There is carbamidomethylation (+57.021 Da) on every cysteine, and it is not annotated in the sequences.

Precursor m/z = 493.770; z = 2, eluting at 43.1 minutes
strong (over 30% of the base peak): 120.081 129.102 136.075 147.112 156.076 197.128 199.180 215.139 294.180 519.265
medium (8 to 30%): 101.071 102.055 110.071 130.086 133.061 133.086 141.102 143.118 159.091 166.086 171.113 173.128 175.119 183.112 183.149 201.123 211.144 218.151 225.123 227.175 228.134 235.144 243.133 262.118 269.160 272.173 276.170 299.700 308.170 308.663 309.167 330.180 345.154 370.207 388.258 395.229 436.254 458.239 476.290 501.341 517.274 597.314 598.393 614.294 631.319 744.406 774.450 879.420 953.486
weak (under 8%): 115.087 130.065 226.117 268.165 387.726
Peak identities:
ion	m/z
y1	156.076
y2	269.160
y3	370.207
y4	517.274
y5	631.319
y6	744.406
b2	243.133
y5-NH3	614.294
b2-H2O	225.123
a1	102.055
a2	215.139
imm H	110.071
imm F	120.081
Putative peptide: ELINFTLH - 0.99
PTMs: none | Formula: C46H71N11O13 | Share of listed intensity explained: 33% | Bond coverage: 6 of 7 | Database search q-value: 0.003 | Termini: one end was not made by the enzyme | Stretches of unproven order: E1-L2

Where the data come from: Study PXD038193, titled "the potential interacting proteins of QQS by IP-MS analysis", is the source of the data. Origin (species): Arabidopsis thaliana. Sample conditions: material: anthers; time: flower stage 12-15; genotype: QQS overexpression (35S:QQS-Flag); extract: anti-FLAG immunoprecipitation. Proteolytic enzyme: trypsin. Instrument: LTQ (fragmentation by HCD).